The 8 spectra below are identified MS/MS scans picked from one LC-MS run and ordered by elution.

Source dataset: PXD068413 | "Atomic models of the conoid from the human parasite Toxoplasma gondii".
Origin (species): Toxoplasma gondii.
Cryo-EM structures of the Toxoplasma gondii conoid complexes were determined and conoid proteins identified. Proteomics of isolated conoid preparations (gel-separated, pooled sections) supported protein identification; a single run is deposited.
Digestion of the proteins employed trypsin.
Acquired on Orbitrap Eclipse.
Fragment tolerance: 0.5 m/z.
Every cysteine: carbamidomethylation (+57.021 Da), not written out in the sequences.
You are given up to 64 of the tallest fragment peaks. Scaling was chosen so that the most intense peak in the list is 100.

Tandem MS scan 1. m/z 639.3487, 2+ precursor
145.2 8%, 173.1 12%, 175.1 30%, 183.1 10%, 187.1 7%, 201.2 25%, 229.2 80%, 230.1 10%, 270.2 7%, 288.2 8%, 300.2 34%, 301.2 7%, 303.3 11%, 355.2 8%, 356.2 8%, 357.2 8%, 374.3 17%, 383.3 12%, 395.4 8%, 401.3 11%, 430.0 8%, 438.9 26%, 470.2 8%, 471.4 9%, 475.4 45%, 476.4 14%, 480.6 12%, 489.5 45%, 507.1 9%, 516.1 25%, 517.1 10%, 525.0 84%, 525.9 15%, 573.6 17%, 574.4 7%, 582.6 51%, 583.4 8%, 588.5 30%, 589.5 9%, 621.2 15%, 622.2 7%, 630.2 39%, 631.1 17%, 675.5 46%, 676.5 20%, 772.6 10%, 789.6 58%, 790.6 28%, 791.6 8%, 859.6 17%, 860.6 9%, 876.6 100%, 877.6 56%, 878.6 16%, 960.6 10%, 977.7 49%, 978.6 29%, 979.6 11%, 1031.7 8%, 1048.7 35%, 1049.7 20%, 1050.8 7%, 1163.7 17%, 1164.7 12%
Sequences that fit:
1. LDATSNSITAKR isolated at M+1 - near certain
Fragment assignments: y1 (175.1), a2 (201.2), b2 (229.2), b3 (300.2), y2 (303.3), y3 (374.3), b4-H2O (383.3), y7++ (395.4), b4 (401.3), y8-H2O++ (430.0), y8++ (438.9), b5-H2O (470.2), y4 (475.4), y4 iso1 (476.4), y9++ (489.5), y10-H2O++ (516.1), y10++ (525.0), y11++ (582.6), y5 (588.5), y5 iso1 (589.5), prec-H2O++ (630.2), y6 (675.5), y6 iso1 (676.5), y7-NH3 (772.6), y7 (789.6), y7 iso1 (790.6), y8-NH3 (859.6), y8-NH3 iso1 (860.6), y8 (876.6), y8 iso1 (877.6), y9-NH3 (960.6), y9 (977.7), y9 iso1 (978.6), y10-NH3 (1031.7), y10 (1048.7), y10 iso1 (1049.7), y11 (1163.7), y11 iso1 (1164.7)

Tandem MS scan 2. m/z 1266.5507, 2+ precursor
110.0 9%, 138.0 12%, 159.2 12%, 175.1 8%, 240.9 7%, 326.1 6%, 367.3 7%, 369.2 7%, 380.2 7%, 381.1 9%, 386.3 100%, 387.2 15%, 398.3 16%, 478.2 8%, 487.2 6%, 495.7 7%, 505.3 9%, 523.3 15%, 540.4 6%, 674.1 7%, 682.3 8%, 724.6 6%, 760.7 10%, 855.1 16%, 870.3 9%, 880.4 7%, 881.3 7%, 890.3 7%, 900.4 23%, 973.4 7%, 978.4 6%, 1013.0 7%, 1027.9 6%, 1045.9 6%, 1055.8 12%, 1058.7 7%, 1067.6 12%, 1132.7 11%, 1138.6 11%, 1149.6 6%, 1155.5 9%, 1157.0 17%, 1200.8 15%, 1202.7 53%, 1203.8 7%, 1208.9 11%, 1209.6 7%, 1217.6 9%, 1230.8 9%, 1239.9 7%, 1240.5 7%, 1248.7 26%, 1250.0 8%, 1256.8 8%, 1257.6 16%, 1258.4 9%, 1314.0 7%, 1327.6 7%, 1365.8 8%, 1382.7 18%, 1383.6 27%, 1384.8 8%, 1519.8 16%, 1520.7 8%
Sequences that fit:
1. NPWNEDQQHGGLSCEQQHPGGR isolated at M+1 - very likely
Fragment assignments: immonium H (110.0), immonium W (159.2), y1 (175.1), y4-NH3 (369.2), b3-H2O (380.2), b3-NH3 (381.1), y4 (386.3), y4 iso1 (387.2), b3 (398.3), y5-H2O (505.3), y5 (523.3), y14++ (760.7), y19-H2O++ (1058.7), y19++ (1067.6), b9-NH3 (1132.7), y10-NH3 (1138.6), b9 (1149.6), y10 (1155.5), y13-NH3 (1365.8), y13 (1382.7), y14 (1519.8), y14 iso1 (1520.7)

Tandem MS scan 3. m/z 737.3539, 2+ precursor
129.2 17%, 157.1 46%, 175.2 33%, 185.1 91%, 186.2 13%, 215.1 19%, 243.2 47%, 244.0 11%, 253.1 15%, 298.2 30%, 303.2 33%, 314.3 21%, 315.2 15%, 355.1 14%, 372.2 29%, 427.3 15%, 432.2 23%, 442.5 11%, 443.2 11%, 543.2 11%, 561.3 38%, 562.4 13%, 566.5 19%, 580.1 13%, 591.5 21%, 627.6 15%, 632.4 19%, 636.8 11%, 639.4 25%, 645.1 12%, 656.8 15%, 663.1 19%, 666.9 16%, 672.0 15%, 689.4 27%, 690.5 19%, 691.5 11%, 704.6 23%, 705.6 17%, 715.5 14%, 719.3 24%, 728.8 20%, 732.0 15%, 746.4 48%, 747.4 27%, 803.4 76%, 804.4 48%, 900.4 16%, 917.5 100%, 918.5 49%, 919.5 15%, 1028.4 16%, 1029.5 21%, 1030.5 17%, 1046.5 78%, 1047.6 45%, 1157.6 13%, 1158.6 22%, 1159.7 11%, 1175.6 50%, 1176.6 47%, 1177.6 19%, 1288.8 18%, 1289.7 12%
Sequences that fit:
1. LALEENGGGAEEQR isolated at M+1 - near certain
Fragment assignments: a2 (157.1), y1 (175.2), b2 (185.1), b3 (298.2), y2 (303.2), b4 (427.3), y3 (432.2), y4 (561.3), y4 iso1 (562.4), y5 (632.4), y12++ (645.1), y6 (689.4), y7 (746.4), y7 iso1 (747.4), y8 (803.4), y8 iso1 (804.4), y9-NH3 (900.4), y9 (917.5), y9 iso1 (918.5), y10 (1046.5), y10 iso1 (1047.6), y11 (1175.6), y11 iso1 (1176.6)

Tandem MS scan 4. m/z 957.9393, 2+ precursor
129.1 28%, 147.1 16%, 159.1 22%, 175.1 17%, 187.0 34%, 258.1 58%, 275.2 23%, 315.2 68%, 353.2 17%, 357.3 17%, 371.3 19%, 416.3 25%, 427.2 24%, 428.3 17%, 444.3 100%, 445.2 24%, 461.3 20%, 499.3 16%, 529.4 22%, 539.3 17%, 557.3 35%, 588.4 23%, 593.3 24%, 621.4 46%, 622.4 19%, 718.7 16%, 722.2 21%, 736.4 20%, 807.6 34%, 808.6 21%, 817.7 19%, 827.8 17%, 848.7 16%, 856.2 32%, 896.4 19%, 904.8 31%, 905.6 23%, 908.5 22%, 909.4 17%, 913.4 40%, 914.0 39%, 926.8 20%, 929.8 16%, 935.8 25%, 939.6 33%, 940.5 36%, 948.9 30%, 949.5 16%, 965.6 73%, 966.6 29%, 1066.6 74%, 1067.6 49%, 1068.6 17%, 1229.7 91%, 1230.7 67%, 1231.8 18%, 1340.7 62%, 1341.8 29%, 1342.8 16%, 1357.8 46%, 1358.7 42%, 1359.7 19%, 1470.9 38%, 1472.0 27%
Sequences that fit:
1. GEQEIQYTGTADCWKK isolated at M+1 - near certain
Fragment assignments: y2 (275.2), b3 (315.2), a4 (416.3), b4-NH3 (427.2), b4 (444.3), b4 iso1 (445.2), y3 (461.3), a5 (529.4), b5-H2O (539.3), b5 (557.3), y4 (621.4), y4 iso1 (622.4), y5 (736.4), y6 (807.6), y6 iso1 (808.6), y7 (908.5), y7 iso1 (909.4), prec-H2O++ (948.9), b8 (949.5), y8 (965.6), y8 iso1 (966.6), y9 (1066.6), y9 iso1 (1067.6), y10 (1229.7), y10 iso1 (1230.7), y11-NH3 (1340.7), y11-NH3 iso1 (1341.8), y11 (1357.8), y11 iso1 (1358.7), y12 (1470.9), y12 iso1 (1472.0)

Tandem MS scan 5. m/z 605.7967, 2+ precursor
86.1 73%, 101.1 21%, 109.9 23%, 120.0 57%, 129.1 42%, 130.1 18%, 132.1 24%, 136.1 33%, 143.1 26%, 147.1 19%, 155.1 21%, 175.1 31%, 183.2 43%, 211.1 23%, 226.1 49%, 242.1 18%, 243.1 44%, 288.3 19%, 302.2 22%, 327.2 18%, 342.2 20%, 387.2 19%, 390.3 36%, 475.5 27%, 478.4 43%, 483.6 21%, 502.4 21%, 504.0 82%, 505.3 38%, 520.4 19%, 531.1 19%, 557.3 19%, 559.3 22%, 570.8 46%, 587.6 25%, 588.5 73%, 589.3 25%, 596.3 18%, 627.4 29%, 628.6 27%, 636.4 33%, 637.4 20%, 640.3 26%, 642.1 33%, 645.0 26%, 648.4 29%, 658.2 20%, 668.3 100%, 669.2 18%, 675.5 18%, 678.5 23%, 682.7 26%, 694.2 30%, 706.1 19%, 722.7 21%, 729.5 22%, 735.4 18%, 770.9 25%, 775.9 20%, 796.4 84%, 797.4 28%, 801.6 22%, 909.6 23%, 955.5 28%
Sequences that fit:
1. FGPLQYN[Deamidated]GASR - near certain
Fragment assignments: immonium L/I (86.1), immonium Y (136.1), y1 (175.1), b3 (302.2), a4 (387.2), y4 (390.3), y9++ (504.0), y5 (505.3), y6 (668.3), y6 iso1 (669.2), y7 (796.4), y7 iso1 (797.4)

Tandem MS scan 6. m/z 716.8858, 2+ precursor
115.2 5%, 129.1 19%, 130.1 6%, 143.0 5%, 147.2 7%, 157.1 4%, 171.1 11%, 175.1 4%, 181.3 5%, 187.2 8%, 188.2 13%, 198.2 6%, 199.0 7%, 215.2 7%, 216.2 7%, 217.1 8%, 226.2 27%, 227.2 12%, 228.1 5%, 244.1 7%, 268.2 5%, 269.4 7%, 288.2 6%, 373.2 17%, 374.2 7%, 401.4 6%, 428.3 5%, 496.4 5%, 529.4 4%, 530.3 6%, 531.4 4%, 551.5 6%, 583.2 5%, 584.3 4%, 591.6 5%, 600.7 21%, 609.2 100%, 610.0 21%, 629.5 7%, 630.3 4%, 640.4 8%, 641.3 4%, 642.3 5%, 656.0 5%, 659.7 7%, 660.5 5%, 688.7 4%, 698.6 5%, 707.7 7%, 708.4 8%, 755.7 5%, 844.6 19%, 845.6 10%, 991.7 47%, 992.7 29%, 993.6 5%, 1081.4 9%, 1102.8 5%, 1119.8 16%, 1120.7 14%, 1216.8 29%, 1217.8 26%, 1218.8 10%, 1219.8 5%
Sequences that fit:
1. NTPQFQSVELLR isolated at M+1 - near certain
Fragment assignments: y1-H2O (157.1), y1 (175.1), a2 (188.2), b2-H2O (198.2), b2 (216.2), y2 (288.2), y3 (401.4), y8++ (496.4), y4 (530.3), y10++ (609.2), y5 (629.5), y7 (844.6), y7 iso1 (845.6), y8 (991.7), y8 iso1 (992.7), y9-NH3 (1102.8), y9 (1119.8), y9 iso1 (1120.7), y10 (1216.8), y10 iso1 (1217.8)

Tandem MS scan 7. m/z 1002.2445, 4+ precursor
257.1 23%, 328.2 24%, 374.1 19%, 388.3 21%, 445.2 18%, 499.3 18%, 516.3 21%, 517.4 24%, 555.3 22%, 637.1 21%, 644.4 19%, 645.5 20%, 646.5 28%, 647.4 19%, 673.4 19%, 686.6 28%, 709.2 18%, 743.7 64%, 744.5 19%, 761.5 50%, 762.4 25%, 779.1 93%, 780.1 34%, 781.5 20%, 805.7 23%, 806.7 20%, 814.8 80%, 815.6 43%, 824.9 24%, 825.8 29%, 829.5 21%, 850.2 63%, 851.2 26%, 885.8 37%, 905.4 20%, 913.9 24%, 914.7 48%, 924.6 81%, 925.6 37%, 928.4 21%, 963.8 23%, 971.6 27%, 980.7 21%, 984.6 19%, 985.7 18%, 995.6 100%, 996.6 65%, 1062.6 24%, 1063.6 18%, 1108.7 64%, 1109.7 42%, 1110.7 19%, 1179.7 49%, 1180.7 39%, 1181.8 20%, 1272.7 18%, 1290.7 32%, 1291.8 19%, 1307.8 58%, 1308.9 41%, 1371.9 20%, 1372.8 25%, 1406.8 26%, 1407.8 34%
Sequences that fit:
1. AAACAAQFDRPLVNAAAAGVDTEAGQAVQALAYDEELQK isolated at M+2 - very likely
Fragment assignments: b4 (374.1), y3 (388.3), b5 (445.2), b6 (516.3), y4 (517.4), b12++ (637.1), b7 (644.4), y5 (646.5), b13++ (686.6), b14++ (743.7), y6 (761.5), y6 iso1 (762.4), b15++ (779.1), b16++ (814.8), b17++ (850.2), b18++ (885.8), y7 (924.6), y7 iso1 (925.6), b20++ (963.8), y8 (995.6), y8 iso1 (996.6), b10 (1062.6), b10 iso1 (1063.6), y9 (1108.7), y9 iso1 (1109.7), y10 (1179.7), y10 iso1 (1180.7), b12 (1272.7), b27-H2O++ or y11-NH3 (1290.7), y11 (1307.8), y11 iso1 (1308.9), b13 (1371.9), y12 (1406.8)

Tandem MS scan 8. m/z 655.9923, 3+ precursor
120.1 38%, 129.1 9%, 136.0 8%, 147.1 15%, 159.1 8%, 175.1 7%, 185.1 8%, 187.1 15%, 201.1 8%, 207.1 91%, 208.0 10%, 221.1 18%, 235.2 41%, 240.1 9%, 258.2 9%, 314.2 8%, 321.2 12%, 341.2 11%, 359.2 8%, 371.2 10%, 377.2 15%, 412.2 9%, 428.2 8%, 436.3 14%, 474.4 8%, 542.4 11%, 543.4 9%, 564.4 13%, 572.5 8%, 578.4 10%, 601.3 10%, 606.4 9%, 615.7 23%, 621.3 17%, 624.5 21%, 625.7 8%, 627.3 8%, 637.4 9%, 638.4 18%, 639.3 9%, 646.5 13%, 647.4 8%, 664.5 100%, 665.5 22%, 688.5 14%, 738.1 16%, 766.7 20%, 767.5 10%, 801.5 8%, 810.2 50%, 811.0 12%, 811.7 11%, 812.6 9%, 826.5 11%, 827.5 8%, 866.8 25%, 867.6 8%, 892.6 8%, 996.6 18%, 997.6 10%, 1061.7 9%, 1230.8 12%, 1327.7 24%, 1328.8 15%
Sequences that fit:
1. SFLSGFPSFGLFDKN[Deamidated]SSK - near certain
Fragment assignments: immonium F (120.1), y1-H2O (129.1), y1 (147.1), a2 (207.1), b2 (235.2), y3 (321.2), y4 (436.3), b5-H2O (474.4), y5 (564.4), y10++ (572.5), y16+++ (578.4), b6-H2O (621.3), y17+++ (627.3), y12++ (664.5), y13++ (738.1), y14++ (766.7), y15++ (810.2), y7 (826.5), y16++ or b16++ (866.8), y9 (996.6), y9 iso1 (997.6), y11 (1230.8), y12 (1327.7), y12 iso1 (1328.8)